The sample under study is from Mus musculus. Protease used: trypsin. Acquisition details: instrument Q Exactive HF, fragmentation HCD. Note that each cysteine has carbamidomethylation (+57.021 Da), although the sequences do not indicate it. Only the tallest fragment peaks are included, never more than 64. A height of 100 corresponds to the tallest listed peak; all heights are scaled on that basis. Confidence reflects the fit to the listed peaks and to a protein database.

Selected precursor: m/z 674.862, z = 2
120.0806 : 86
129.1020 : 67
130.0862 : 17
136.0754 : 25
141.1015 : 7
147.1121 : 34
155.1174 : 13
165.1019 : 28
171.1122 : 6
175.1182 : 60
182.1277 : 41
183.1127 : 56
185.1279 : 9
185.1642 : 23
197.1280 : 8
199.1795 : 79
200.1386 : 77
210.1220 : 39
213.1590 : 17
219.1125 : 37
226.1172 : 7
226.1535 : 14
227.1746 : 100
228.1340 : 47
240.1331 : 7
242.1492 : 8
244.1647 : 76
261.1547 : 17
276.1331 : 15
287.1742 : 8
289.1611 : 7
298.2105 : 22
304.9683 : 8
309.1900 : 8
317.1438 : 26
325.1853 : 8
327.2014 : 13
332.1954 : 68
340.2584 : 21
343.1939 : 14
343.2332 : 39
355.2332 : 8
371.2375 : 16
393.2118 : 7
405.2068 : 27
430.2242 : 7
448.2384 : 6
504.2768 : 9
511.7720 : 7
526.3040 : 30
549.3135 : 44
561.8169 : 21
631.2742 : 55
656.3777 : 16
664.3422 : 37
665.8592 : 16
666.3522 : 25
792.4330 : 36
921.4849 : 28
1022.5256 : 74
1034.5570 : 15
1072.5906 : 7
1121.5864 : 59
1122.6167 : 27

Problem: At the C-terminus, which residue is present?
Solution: Arginine, i.e. R.

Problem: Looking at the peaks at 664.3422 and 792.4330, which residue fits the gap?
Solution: Observed 128.0908, residue mass 128.0950, matched to lysine (K).

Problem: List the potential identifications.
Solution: QVVTEKDFLNR [very strong, 99%]

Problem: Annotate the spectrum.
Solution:
y1: 175.12
y2: 289.16
y4: 549.31
y5: 664.34
y6: 792.43
y7: 921.48
y8: 1022.53
y8++: 511.77
y9: 1121.59
b2: 228.13
b3: 327.20
b6++: 343.19
b2-H2O: 210.12
b3-H2O: 309.19
a2: 200.14
prec-H2O++: 665.86
prec-NH3++: 666.35
int KDFL: 504.28
imm F: 120.08

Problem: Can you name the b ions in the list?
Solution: b2, b3 and b6.